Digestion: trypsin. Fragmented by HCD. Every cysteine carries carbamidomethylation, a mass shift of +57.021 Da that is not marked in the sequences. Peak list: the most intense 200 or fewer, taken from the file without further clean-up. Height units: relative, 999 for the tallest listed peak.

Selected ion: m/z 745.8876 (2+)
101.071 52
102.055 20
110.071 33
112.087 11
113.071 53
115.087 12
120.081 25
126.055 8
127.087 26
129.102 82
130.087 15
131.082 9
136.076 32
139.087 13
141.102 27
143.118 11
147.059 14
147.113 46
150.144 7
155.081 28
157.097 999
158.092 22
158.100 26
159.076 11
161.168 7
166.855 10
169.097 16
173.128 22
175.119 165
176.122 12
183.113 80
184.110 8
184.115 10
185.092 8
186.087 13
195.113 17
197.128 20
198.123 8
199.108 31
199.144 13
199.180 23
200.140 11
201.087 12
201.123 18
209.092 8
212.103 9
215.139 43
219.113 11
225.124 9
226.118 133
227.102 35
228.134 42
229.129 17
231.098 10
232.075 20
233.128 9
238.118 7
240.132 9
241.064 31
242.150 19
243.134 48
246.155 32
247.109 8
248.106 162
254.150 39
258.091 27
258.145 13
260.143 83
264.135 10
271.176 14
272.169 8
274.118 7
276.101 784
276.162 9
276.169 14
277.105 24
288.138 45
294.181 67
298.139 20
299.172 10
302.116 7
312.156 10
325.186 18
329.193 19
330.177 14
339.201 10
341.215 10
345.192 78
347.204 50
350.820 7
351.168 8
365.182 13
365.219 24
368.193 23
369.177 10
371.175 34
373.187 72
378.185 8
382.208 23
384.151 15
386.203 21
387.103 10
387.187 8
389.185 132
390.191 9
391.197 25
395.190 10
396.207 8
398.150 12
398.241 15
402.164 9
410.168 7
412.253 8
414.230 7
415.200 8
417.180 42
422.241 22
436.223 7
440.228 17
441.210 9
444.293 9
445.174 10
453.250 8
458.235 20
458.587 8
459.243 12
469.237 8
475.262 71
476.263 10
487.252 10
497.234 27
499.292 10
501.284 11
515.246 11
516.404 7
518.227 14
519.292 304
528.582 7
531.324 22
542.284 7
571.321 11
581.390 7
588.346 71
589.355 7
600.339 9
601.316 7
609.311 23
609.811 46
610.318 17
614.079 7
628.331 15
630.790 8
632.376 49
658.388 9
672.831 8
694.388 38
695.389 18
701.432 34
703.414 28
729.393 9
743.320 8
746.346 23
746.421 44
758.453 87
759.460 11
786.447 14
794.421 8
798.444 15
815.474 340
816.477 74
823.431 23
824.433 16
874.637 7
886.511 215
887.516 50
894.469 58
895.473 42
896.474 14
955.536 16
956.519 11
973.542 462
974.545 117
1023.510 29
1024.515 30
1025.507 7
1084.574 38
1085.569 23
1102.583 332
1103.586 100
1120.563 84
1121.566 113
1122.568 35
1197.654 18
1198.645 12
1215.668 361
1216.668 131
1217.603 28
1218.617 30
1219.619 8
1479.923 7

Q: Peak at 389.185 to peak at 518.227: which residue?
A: The match is glutamate (E): gap 129.042, residue mass 129.043.

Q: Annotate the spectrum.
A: y1 +R = 175.12, y2 +A = 246.16, y3 +T = 347.20, y4 +Q = 475.26, y5 +I = 588.35, y6 +L = 701.43, y7 +G = 758.45, y8 +G = 815.47, y9 +A = 886.51, y10 +S = 973.54, y11 +E = 1102.58, y12 +L = 1215.67, b2 +[+43.0058]-TM = 276.10, b3 +L = 389.19, b4 +E = 518.23, y1-17 = 158.09, y2-17 = 229.13, y3-18 = 329.19, y3-17 = 330.18, y4-17 = 458.24, y5-17 = 571.32, y8-17 = 798.44, y10-18 = 955.54, y10-17 = 956.52, y11-18 = 1084.57, y12-18 = 1197.65, b2-18 = 258.09, b3-18 = 371.18, a2 = 248.11, int SA-28 = 131.08, int SA = 159.08, int AGG = 186.09, int LE-28 = 215.14, int LE-18 = 225.12, int GGL = 228.13, int IQ = 242.15, int LE = 243.13, int AGGL = 299.17, int GLIQ = 412.25, Imm-Q = 101.07, Imm-E = 102.06, Imm-R-17 = 112.09, y1 isotope = 176.12, b2 isotope = 277.11, b3 isotope = 390.19, y4 isotope = 476.26, y5 isotope = 589.36, y7 isotope = 759.46, y8 isotope = 816.48, y9 isotope = 887.52, y10 isotope = 974.55, y11-18 isotope = 1085.57, y11 isotope = 1103.59, y12 isotope = 1216.67

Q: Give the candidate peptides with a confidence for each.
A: [+43.0058]-TMLESAGGLIQTAR
Reliability: 99%